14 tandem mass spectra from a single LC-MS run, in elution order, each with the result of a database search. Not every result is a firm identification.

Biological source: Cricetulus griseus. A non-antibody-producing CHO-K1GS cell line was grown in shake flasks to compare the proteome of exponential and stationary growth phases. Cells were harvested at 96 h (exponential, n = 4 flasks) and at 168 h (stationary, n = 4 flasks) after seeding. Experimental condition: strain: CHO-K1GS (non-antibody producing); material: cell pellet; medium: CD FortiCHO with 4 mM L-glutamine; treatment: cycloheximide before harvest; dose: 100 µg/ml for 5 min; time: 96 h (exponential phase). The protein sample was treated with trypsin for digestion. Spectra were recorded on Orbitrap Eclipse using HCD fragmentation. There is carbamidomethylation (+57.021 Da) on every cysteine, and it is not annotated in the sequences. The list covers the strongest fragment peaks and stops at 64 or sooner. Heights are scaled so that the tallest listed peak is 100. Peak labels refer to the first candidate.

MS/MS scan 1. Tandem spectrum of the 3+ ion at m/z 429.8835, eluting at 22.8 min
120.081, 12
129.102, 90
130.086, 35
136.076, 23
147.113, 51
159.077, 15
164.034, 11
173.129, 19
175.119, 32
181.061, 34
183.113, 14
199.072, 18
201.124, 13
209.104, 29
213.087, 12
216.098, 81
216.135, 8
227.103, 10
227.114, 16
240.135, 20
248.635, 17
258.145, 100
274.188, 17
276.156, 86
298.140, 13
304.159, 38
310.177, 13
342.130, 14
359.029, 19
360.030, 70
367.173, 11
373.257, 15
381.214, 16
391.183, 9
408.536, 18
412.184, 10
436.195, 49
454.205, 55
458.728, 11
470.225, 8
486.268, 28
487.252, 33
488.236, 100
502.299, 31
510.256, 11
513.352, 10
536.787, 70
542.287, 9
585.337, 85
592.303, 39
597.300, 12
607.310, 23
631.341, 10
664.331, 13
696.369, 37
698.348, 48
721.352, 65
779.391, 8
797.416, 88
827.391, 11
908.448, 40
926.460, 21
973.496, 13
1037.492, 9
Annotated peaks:
147.113,y1 +K
310.177,y2 +Y
381.214,y3 +A
510.256,y4 +E
607.310,y5 +P
304.159,y5^2+
664.331,y6 +G
721.352,y7 +G
209.104,b2 +HA
367.173,b4 +SA
454.205,b5 +S
129.102,y1-H2O
130.086,y1-NH3
436.195,b5-H2O
240.135,int. SIG-H2O
258.145,int. SIG
298.140,int. PEA
136.076,Imm-Y
Ranked matches:
#1 HASASIGGPEAYK, probability 99%
PTMs: none
Calculated mass: 1286.6255 Da
Precursor mass error: +2.4 ppm
Source protein: Peptide chain release factor 1-like, mitochondrial (Mtrf1l, G3GU28)
Looks chimeric with: SKVVNEEEVVR, charge 3, m/z 429.90; its peaks: y1 175.119, b2 216.135, y2 274.188, y3 373.257, y4 502.299, y5 631.341, y8 973.496

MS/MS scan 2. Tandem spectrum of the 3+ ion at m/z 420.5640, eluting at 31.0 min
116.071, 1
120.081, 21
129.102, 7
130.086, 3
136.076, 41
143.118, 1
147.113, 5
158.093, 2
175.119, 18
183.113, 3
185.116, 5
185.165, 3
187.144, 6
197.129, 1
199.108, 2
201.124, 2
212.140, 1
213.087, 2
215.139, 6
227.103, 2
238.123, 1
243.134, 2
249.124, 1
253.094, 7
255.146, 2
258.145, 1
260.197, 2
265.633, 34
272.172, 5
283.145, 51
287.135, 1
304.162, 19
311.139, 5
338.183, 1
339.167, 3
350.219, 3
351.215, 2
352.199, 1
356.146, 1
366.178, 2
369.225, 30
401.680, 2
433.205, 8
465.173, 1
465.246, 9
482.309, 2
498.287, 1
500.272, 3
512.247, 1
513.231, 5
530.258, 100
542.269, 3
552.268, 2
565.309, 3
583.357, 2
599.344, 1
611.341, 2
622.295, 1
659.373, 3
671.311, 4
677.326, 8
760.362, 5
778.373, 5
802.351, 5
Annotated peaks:
175.119,y1 +R
272.172,y2 +P
369.225,y3 +P
185.116,y3^2+
482.309,y4 +L
583.357,y5 +T
304.162,y8^3+ +DPD
350.219,b3 +VIH
465.246,b4 +D
677.326,b6 +PD
339.167,b6^2+
778.373,b7 +T
158.093,y1-NH3
255.146,y2-NH3
351.215,y3-H2O
352.199,y3-NH3
760.362,b7-H2O
185.165,a2
366.178,int. IHD
465.173,int. HDPD
Ranked matches:
#1 VIHDPDTLPPR, probability 99%
PTMs: none
Calculated mass: 1258.6670 Da
Precursor mass error: +2.5 ppm
Source protein: Mitochondrial inner membrane protein OXA1L (Oxa1l, G3HRC8)

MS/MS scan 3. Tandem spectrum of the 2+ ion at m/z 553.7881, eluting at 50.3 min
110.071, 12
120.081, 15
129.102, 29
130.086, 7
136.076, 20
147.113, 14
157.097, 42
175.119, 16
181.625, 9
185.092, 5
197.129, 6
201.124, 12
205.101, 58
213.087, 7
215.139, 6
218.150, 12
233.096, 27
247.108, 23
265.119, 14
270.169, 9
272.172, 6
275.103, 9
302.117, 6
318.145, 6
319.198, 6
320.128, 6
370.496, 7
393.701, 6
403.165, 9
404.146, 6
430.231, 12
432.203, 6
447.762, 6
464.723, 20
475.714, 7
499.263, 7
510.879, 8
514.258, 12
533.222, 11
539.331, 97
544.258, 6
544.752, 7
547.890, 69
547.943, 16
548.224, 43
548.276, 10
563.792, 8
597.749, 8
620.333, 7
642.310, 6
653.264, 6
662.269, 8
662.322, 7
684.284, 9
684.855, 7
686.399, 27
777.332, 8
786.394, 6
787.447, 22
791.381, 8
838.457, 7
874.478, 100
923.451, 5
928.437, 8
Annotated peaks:
175.119,y1 +R
272.172,y2 +P
539.331,y5 +PVA
270.169,y5^2+
686.399,y6 +F
787.447,y7 +T
874.478,y8 +S
233.096,b2 +TM
320.128,b3 +S
302.117,b3-H2O
403.165,b4-H2O
205.101,a2
120.081,Imm-F
Ranked matches:
#1 TMSTFPVAPR, probability 99%
PTMs: none
Calculated mass: 1105.5590 Da
Precursor mass error: +2.4 ppm
Source protein: Activating signal cointegrator 1 complex subunit 3 (Dhx37, A0A8C2MBM7)

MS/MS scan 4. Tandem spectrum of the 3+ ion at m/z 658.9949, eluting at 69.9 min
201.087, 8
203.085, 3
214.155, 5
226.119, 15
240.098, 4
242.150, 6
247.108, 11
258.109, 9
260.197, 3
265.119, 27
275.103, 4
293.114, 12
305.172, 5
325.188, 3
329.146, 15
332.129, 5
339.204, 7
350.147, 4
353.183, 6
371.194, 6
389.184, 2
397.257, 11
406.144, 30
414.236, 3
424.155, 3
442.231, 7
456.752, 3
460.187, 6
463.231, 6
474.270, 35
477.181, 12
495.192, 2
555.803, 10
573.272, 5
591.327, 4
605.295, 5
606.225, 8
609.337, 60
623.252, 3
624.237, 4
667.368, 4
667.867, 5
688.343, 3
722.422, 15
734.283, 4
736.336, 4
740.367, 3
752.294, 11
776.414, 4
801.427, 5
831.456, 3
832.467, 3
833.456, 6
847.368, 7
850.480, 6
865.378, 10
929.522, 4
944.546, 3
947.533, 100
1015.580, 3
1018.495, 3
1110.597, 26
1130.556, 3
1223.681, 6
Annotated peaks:
260.197,y2 +LK
397.257,y3 +H
609.337,y5 +PD
305.172,y5^2+
722.422,y6 +I
850.480,y7 +Q
947.533,y8 +P
474.270,y8^2+
1110.597,y9 +Y
555.803,y9^2+
1223.681,y10 +I
776.414,y13^2+ +AEQ
293.114,b2 +EY
424.155,b3 +M
495.192,b4 +A
624.237,b5 +E
752.294,b6 +Q
865.378,b7 +I
591.327,y5-H2O
832.467,y7-H2O
833.456,y7-NH3
929.522,y8-H2O
667.368,y11-H2O^2+
667.867,y11-NH3^2+
275.103,b2-H2O
406.144,b3-H2O
477.181,b4-H2O
606.225,b5-H2O
734.283,b6-H2O
847.368,b7-H2O
265.119,a2
201.087,int. AE
203.085,int. MA
214.155,int. QI-CO
226.119,int. PQ
240.098,int. EQ-H2O
242.150,int. QI
258.109,int. EQ
329.146,int. AEQ
332.129,int. MAE
339.204,int. PQI
350.147,int. PDH
353.183,int. EQI-H2O
371.194,int. EQI
389.184,int. YPQ
442.231,int. AEQI
460.187,int. MAEQ
463.231,int. IPDH
688.343,int. PQIPDH
Ranked matches:
#1 EYMAEQIYPQIPDHLK, probability 99%
PTMs: none
Calculated mass: 1973.9557 Da
Precursor mass error: +3.6 ppm
Source protein: Squalene monooxygenase (Sqle, A0A8C2LVW3)

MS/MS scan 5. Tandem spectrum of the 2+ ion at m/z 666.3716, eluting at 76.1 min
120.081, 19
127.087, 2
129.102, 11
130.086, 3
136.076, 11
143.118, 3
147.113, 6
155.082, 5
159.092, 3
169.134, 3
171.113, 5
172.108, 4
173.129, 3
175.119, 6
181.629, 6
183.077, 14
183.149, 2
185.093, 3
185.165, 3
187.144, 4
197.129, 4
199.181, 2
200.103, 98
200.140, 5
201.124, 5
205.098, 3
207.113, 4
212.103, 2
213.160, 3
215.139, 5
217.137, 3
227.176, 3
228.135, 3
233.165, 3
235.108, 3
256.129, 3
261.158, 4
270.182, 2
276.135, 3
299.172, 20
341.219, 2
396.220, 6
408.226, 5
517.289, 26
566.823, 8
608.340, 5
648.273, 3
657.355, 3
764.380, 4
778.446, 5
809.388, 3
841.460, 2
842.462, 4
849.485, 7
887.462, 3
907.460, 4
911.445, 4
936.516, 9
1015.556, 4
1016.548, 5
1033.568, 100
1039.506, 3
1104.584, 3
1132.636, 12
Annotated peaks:
147.113,y1 +K
261.158,y2 +N
408.226,y3 +F
608.340,y5 +SL
778.446,y7 +LG
849.485,y8 +A
936.516,y9 +S
1033.568,y10 +P
517.289,y10^2+
1132.636,y11 +V
566.823,y11^2+
200.103,b2 +AQ
299.172,b3 +V
129.102,y1-H2O
130.086,y1-NH3
1015.556,y10-H2O
1016.548,y10-NH3
183.077,b2-NH3
172.108,a2
169.134,int. VP-CO
173.129,int. SL-CO
185.093,int. PS
197.129,int. VP
200.140,int. QV-CO
201.124,int. SL
228.135,int. QV
256.129,int. PSA
120.081,Imm-F
Ranked matches:
#1 AQVPSALGSLFNK, probability 99%
PTMs: none
Calculated mass: 1330.7245 Da
Precursor mass error: +3.1 ppm
Looks chimeric with: VAVVLMDTQGAFDSQSTVK, charge 3, m/z 666.01; its peaks: b2 171.113, b3 270.182, y7 764.380, y8 911.445, y10 1039.506

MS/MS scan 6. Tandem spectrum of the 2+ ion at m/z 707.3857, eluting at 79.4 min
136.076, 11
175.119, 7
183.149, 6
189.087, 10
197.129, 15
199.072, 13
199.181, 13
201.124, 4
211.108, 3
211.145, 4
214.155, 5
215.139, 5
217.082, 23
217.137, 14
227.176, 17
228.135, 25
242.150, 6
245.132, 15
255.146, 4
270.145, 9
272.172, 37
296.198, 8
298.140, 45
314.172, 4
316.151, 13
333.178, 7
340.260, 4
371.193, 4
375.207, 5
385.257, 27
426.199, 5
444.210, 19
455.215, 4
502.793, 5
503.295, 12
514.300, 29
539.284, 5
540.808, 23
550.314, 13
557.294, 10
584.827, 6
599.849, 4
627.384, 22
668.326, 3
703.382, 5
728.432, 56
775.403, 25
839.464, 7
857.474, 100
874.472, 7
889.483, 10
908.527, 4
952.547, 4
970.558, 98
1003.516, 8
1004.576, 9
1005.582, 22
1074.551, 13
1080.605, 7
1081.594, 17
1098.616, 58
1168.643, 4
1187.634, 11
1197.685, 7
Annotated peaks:
175.119,y1 +R
272.172,y2 +P
385.257,y3 +L
514.300,y4 +E
627.384,y5 +L
728.432,y6 +T
857.474,y7 +E
970.558,y8 +L
1098.616,y9 +Q
1197.685,y10 +V
217.082,b2 +DT
316.151,b3 +V
444.210,b4 +Q
557.294,b5 +L
255.146,y2-NH3
839.464,y7-H2O
952.547,y8-H2O
1080.605,y9-H2O
1081.594,y9-NH3
540.808,y9-H2O^2+
199.072,b2-H2O
298.140,b3-H2O
426.199,b4-H2O
539.284,b5-H2O
668.326,b6-H2O
189.087,a2
183.149,int. LP-CO
197.129,int. TL-H2O
201.124,int. TV
211.145,int. LP
214.155,int. QL-CO
215.139,int. TL
228.135,int. VQ
242.150,int. QL
371.193,int. QLE
Ranked matches:
#1 DTVQLETLELPR, probability 99%
PTMs: none
Calculated mass: 1412.7511 Da
Precursor mass error: +4.1 ppm

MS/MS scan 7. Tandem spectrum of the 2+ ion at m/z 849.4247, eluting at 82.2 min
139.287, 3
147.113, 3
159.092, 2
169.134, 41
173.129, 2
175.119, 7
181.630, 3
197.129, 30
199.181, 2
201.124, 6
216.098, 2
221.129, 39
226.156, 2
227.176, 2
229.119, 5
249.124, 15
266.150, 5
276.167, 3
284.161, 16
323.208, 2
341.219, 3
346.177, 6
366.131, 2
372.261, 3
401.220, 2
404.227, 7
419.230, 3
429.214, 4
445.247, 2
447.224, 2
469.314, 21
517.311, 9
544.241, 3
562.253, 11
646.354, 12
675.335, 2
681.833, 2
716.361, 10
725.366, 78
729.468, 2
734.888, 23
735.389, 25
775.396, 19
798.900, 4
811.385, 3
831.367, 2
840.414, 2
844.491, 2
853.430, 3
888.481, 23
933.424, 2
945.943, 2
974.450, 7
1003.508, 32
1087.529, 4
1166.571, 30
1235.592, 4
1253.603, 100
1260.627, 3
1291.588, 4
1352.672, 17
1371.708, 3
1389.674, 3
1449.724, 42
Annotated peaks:
175.119,y1 +R
276.167,y2 +T
404.227,y3 +Q
517.311,y4 +L
646.354,y5 +E
775.396,y6 +E
888.481,y7 +L
1003.508,y8 +D
1166.571,y9 +Y
1253.603,y10 +S
1352.672,y11 +V
1449.724,y12 +P
725.366,y12^2+
798.900,y13^2+ +F
249.124,b2 +TF
346.177,b3 +P
445.247,b4 +V
1235.592,y10-H2O
716.361,y12-H2O^2+
221.129,a2
840.414,prec-H2O^2+
169.134,int. PV-CO
197.129,int. PV
201.124,int. DL-CO
229.119,int. DL
266.150,int. PVS-H2O
284.161,int. PVS
366.131,int. SYD
447.224,int. PVSY
562.253,int. PVSYD
675.335,int. PVSYDL
Ranked matches:
#1 TFPVSYDLEELQTR, probability 99%
PTMs: none
Calculated mass: 1696.8308 Da
Precursor mass error: +2.4 ppm
Source protein: UDP-glucuronosyltransferase (LOC100755423, A0A8C2L8W6)

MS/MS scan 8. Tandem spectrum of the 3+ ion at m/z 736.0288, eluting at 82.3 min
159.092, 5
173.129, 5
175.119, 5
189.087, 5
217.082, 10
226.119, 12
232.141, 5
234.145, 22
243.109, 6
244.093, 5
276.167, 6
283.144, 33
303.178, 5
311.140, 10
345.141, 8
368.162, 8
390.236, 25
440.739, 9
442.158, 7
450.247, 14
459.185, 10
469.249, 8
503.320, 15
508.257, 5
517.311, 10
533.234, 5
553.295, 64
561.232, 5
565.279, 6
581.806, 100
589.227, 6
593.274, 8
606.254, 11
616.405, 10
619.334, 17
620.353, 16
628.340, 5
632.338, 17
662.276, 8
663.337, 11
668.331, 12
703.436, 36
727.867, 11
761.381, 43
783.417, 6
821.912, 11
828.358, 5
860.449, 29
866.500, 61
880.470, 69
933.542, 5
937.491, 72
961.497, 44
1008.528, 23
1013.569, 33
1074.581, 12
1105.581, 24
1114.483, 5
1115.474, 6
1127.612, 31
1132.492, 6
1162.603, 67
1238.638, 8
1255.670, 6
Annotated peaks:
175.119,y1 +R
276.167,y2 +T
517.311,y4 +QL
632.338,y5 +D
761.381,y6 +E
860.449,y7 +V
961.497,y8 +T
1074.581,y9 +I
1132.492,b10
828.358,b7-NH3
1114.483,b10-H2O
1115.474,b10-NH3
159.092,Imm-W
Ranked matches:
#1 WNTDNTLGTEITVEDQLTR, probability 90%
PTMs: none
Calculated mass: 2205.0550 Da
Precursor mass error: +4.4 ppm
Looks chimeric with: FYGPAGPYGIFAGR, charge 2, m/z 736.87; its peaks: y2 232.141, y3 303.178, b2 311.140, b3 368.162, y4 450.247, b6 593.274, y6 620.353, y7 783.417, y8 880.470, y9 937.491, y10 1008.528, y11 1105.581, y12 1162.603

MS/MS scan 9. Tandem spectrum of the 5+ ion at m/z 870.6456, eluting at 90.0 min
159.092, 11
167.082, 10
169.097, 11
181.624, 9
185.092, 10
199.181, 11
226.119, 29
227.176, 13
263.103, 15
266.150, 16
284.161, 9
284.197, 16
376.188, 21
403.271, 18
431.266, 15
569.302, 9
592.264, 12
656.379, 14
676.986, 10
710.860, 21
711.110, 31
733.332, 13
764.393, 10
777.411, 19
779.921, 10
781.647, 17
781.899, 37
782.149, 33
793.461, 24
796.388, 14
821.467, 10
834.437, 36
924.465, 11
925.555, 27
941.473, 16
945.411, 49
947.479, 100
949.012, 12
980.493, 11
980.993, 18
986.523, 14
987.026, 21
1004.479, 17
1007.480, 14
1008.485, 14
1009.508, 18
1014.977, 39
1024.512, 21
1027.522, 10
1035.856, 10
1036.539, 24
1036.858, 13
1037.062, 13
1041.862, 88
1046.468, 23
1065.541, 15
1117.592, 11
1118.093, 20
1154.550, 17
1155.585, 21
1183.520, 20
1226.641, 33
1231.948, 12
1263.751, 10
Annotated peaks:
733.332,y6
945.411,y8 +PD
1046.468,y9 +T
1183.520,y10 +H
592.264,y10^2+
796.388,y20^3+
947.479,y25^3+
980.493,y26^3+ +V
1009.508,y27^3+ +S
1041.862,y28^3+ +P
1065.541,y29^3+ +A
1231.948,y34^3+
227.176,b2 +IL
284.197,b3 +G
431.266,b4 +F
656.379,b6 +PQ
1226.641,b12
1024.512,b10-H2O
199.181,a2
403.271,a4
167.082,int. PS-H2O
169.097,int. AP
185.092,int. PS
226.119,int. PQ
266.150,int. PSV-H2O
284.161,int. PSV
Ranked matches:
#1 ILGFPQPDSSLAPSVPAVSVHRDDQNLLLVHTPDMPENSR, probability 90%
PTMs: none
Calculated mass: 4348.1910 Da
Precursor mass error: +0.1 ppm

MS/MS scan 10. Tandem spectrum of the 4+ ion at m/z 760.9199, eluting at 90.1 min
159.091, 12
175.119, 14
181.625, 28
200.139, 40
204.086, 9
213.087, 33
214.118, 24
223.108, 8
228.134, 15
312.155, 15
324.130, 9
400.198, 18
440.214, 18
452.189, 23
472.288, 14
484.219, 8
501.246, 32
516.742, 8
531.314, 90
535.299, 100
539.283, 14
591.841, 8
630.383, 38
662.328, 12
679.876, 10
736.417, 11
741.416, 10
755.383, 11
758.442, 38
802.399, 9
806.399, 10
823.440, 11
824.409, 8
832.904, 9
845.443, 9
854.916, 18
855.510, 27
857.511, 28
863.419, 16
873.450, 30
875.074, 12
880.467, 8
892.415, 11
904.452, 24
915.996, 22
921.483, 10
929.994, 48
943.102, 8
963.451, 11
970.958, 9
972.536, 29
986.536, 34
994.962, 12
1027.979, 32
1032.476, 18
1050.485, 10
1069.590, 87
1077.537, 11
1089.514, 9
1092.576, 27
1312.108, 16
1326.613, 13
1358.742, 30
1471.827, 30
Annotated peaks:
531.314,y5
630.383,y6 +V
758.442,y7 +Q
857.511,y8 +V
972.536,y9 +D
1069.590,y10 +P
535.299,y10^2+
591.841,y11^2+ +L
214.118,b2 +VN
400.198,b3 +W
501.246,b4 +T
873.450,b15^2+
929.994,b16^2+ +L
986.536,b17^2+ +L
1092.576,b19^2+ +PD
741.416,y7-NH3
484.219,b4-NH3
921.483,b16-NH3^2+
200.139,int. VQ-CO
213.087,int. PD
228.134,int. VQ
312.155,int. PDV
440.214,int. PEVN
539.283,int. PDVQV
159.091,Imm-W
Ranked matches:
#1 VNWTPEVNKEHLLQGLLPDVQVPTSVK, probability 90%
PTMs: none
Calculated mass: 3039.6393 Da
Precursor mass error: +3.7 ppm

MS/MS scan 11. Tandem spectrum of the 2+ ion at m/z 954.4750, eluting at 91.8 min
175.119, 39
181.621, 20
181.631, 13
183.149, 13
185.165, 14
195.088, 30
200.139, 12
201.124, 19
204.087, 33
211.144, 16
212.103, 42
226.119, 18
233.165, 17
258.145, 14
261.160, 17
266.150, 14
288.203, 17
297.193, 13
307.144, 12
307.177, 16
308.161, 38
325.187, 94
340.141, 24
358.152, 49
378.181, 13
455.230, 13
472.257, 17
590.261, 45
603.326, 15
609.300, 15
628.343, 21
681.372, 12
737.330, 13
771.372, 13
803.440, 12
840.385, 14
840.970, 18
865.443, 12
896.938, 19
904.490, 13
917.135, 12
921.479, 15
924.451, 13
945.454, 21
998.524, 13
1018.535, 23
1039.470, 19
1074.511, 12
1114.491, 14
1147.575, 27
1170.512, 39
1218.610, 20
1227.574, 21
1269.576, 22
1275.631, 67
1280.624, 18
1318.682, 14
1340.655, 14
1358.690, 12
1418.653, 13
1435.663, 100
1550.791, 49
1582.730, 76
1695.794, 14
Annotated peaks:
307.144,y2 +CK
378.181,y3 +A
590.261,y5 +PD
737.330,y6 +F
1114.491,y9 +YDV
1227.574,y10 +L
1340.655,y11 +I
1550.791,y13 +PL
195.088,b2 +HG
358.152,b3 +Y
681.372,b6 +PLI
1318.682,b11
340.141,b3-H2O
Ranked matches:
#1 HGYPLILYDVFPDACK, probability 99%
PTMs: only the fixed ones
Calculated mass: 1906.9288 Da
Precursor mass error: +3.5 ppm
Looks chimeric with: NPLFCGAENTSLWELR, charge 2, m/z 953.96; its peaks: y1 175.119, b2 212.103, y2 288.203, b3 325.187, b4 472.257, y4 603.326, y6 803.440, y7 904.490, y8 1018.535, y9 1147.575, y10 1218.610, y11 1275.631, y12 1435.663, y13 1582.730

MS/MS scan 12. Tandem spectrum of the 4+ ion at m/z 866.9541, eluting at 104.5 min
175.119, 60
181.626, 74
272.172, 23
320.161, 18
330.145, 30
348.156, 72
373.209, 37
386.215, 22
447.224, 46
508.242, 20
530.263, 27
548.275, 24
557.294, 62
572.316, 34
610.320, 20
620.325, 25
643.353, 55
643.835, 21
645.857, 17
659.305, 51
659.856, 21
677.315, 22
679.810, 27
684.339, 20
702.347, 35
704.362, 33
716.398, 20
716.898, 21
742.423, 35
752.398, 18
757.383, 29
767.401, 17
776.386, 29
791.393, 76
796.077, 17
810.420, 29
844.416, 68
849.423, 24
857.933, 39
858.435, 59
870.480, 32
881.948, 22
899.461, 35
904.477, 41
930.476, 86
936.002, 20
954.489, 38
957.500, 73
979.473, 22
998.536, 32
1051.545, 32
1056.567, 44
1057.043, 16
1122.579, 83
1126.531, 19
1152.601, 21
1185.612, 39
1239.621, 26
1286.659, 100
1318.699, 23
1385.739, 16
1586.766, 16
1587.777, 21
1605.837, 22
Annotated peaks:
373.209,y3 +PEK
557.294,y5 +PS
704.362,y6 +F
791.393,y7 +S
904.477,y8 +L
1152.601,y10 +TF
1239.621,y11 +S
881.948,y16^2+
930.476,y17^2+ +P
954.489,b9
1051.545,b10 +P
1122.579,b11 +A
610.320,b12^2+ +P
1318.699,b13 +V
659.856,b13^2+
716.398,b14^2+ +L
1605.837,b16 +SS
1057.043,b21^2+
776.386,y14-NH3^2+
508.242,int. PPPTD
716.898,b14^2+ 13C
Ranked matches:
#1 KILDPNSGEPAPVLSSPPPTDLSTFLSFPSPEK, probability 99%
PTMs: none
Calculated mass: 3463.7763 Da
Precursor mass error: +3.2 ppm
Looks chimeric with: DGLTQSDKDTLDSLLQQVASVNPR, charge 3, m/z 867.45; its peaks: y1 175.119, y2 272.172, y3 386.215, y5 572.316, y6 643.353, y7 742.423, y8 870.480, y9 998.536

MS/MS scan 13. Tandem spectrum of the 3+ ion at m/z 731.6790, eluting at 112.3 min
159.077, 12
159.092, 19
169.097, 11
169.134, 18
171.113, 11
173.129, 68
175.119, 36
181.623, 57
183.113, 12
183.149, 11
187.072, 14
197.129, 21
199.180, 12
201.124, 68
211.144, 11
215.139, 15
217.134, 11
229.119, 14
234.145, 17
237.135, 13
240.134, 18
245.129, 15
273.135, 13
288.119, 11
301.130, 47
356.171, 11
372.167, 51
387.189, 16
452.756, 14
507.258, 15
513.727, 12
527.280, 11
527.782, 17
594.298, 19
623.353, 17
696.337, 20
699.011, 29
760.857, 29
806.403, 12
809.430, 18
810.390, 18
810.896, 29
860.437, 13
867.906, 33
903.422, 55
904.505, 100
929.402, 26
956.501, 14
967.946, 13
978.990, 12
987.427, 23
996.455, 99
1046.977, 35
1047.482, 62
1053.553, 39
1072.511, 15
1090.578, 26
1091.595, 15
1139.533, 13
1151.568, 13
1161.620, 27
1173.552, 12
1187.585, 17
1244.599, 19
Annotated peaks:
175.119,y1 +R
860.437,y6
1187.585,y9 +PTE
594.298,y9^2+
1072.511,y8-H2O
215.139,a2
159.092,Imm-W
Ranked matches:
#1 ELDYEAGDIPTEWEAWIR, probability 60%

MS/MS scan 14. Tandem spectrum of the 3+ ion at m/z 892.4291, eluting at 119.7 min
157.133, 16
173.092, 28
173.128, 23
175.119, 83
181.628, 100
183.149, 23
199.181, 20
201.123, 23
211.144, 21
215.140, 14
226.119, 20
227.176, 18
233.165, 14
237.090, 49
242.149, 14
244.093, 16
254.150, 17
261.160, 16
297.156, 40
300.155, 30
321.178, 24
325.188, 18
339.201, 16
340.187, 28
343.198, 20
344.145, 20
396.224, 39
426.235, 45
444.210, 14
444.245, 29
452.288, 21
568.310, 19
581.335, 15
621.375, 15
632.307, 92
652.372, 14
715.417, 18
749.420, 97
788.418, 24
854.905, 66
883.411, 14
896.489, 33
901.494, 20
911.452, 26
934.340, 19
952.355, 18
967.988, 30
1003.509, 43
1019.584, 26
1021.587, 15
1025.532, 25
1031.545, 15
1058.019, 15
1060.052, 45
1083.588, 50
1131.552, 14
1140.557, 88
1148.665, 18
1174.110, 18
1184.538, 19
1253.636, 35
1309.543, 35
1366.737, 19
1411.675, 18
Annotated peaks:
321.178,y3 +SSK
581.335,y5 +FI
652.372,y6 +A
749.420,y7 +P
896.489,y8 +F
1025.532,y9 +E
1140.557,y10 +D
1253.636,y11 +I
1366.737,y12 +I
1309.543,b12
952.355,b9-H2O
340.187,int. PIE
Ranked matches:
#1 ESETFSDSSPIEIIDEFPAFISSK, probability 90%
PTMs: none
Calculated mass: 2674.2538 Da
Precursor mass error: +4.4 ppm